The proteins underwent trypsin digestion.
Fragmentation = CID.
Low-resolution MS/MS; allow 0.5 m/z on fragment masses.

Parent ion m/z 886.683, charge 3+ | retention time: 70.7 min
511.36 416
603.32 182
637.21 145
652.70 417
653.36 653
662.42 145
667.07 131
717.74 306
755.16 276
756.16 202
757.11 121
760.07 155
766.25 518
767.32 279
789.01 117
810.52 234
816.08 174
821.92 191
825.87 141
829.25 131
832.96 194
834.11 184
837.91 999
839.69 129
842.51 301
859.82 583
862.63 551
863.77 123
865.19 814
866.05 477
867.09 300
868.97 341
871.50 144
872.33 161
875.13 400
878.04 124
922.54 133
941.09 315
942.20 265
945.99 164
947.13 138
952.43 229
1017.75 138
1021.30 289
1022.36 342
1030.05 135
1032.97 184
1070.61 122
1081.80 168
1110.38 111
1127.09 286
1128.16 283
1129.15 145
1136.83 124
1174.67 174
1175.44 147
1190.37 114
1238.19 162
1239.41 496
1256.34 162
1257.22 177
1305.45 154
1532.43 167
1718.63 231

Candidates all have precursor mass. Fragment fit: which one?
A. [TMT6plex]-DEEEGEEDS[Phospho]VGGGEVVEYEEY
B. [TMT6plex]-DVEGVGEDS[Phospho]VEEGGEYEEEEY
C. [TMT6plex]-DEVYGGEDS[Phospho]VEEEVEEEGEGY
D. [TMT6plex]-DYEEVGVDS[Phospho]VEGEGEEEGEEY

Select D ([TMT6plex]-DYEEVGVDS[Phospho]VEGEGEEEGEEY).

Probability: 99%
Peaks accounted for: b3 (637.21), b10-H3PO4²⁺ (652.70), b11-H3PO4²⁺ (717.74), y6 (755.16), b4 or b11²⁺ (766.25), b13-H3PO4²⁺ (810.52), b13²⁺ (859.82), b5 (865.19), b5 isotope (866.05), y8 (941.09), b15²⁺ (952.43), b7 (1021.30), b17²⁺ (1081.80), y10 (1127.09), b19²⁺ (1174.67), b20²⁺ (1239.41), y11 (1256.34)